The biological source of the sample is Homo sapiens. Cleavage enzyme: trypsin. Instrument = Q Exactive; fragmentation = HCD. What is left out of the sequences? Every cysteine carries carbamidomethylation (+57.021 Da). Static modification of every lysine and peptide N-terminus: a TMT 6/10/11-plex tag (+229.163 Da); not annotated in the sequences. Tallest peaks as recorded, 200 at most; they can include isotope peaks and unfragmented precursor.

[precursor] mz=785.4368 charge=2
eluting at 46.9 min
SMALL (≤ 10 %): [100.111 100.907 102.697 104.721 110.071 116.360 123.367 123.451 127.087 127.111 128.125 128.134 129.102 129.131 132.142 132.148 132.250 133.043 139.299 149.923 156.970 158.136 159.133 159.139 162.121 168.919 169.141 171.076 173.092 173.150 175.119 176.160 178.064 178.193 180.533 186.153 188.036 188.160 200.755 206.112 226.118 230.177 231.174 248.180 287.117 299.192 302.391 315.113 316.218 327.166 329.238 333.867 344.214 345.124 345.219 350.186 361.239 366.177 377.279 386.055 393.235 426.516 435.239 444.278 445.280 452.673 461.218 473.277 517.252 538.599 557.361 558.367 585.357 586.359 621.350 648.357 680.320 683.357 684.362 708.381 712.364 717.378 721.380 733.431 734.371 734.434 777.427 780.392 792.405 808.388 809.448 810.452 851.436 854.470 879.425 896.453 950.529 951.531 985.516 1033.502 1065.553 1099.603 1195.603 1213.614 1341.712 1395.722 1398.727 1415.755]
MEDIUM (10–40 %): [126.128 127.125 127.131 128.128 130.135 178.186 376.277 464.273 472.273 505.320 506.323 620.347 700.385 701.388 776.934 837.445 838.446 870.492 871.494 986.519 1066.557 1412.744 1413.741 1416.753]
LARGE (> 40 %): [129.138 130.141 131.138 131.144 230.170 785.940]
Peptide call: NQIDHIDEK (high)
Bonds covered: 8 of 8
Species: Homo sapiens
Observed mass: 1568.859 Da
Peptide ends: one end was not made by the enzyme
Assignments:
* 376.277 = y1 +K
* 505.320 = y2 +E
* 620.347 = y3 +D
* 733.431 = y4 +I
* 870.492 = y5 +H
* 985.516 = y6 +D
* 344.214 = b1 +N
* 472.273 = b2 +Q
* 585.357 = b3 +I
* 700.385 = b4 +D
* 837.445 = b5 +H
* 950.529 = b6 +I
* 1065.553 = b7 +D
* 683.357 = b4-NH3
* 316.218 = a1
* 444.278 = a2
* 557.361 = a3
* 809.448 = a5
* 366.177 = internal IDH
* 110.071 = imm H
* 230.170 = tag ion
* 126.128 = reporter
* 127.125 = reporter
* 127.131 = reporter
* 128.125 = reporter
* 128.128 = reporter
* 128.134 = reporter
* 129.131 = reporter
* 129.138 = reporter
* 130.135 = reporter
* 130.141 = reporter
* 131.138 = reporter
* 131.144 = reporter
* 132.142 = reporter M+1
* 132.148 = reporter M+1
* 231.174 = tag ion M+1
* 345.219 = b1 M+1
* 377.279 = y1 M+1
* 445.280 = a2 M+1
* 473.277 = b2 M+1
* 506.323 = y2 M+1
* 558.367 = a3 M+1
* 586.359 = b3 M+1
* 621.350 = y3 M+1
* 684.362 = b4-NH3 M+1
* 701.388 = b4 M+1
* 838.446 = b5 M+1
* 951.531 = b6 M+1